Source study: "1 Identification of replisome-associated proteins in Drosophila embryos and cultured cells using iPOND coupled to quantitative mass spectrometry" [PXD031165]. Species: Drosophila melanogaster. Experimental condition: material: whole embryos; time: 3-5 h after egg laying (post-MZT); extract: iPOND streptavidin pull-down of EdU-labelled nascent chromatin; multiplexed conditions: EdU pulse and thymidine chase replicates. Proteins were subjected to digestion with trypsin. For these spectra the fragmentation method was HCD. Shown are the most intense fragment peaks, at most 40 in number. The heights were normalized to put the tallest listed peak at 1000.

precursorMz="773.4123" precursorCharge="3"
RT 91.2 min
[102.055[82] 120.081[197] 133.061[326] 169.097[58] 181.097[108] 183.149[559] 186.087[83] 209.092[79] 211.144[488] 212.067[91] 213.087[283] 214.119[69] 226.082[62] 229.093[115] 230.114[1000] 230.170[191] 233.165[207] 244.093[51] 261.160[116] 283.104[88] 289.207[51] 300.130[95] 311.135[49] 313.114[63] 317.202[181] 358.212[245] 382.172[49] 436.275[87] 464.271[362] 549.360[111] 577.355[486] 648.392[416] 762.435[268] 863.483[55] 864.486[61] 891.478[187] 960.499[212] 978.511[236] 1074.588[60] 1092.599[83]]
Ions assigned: y1 133.061; y2 230.114; b1 317.202; b2 464.271; b3 577.355; b4 648.392; b5 762.435; b6 891.478; b7 978.511; y2-NH3 213.087; b7-H2O 960.499; a1 289.207; a2 436.275; a3 549.360; a6 863.483; int AP 169.097; int PI-CO 183.149; int AN 186.087; int PI 211.144; int VN 214.119; int NE-H2O 226.082; int NN 229.093; int FL-CO 233.165; int NE 244.093; int FL 261.160; int NNA 300.130; int PIF 358.212; Imm-E 102.055; Imm-F 120.081; whole tag 230.170; a6 M+1 864.486
Candidate: (tmt)-SFLANESIVNNAPIFIEPN 99%
Intensity explained: 91% | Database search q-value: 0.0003 | From protein: DNA-binding protein modulo (mod, P13469) | Taxon: Drosophila melanogaster